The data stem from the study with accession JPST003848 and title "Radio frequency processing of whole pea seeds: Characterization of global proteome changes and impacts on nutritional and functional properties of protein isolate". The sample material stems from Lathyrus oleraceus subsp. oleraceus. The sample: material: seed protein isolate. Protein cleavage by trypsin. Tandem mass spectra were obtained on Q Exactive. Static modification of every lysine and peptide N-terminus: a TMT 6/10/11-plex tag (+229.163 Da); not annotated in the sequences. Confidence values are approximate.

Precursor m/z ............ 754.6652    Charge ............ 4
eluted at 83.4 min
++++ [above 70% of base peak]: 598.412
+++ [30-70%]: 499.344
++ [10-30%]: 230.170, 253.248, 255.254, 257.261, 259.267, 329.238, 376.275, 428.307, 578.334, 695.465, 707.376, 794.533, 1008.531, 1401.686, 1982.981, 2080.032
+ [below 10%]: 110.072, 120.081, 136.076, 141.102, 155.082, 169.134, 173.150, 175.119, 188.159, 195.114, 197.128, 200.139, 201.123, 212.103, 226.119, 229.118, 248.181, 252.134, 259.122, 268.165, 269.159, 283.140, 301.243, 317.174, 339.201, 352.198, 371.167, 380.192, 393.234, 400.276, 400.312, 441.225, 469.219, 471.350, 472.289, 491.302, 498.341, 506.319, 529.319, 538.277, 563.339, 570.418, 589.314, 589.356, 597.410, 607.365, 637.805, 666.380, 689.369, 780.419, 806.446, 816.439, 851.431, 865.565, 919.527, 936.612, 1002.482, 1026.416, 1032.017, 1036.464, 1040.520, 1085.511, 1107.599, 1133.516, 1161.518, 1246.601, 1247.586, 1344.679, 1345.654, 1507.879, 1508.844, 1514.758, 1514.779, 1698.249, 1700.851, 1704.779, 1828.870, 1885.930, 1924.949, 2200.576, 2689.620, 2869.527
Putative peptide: no peptide assigned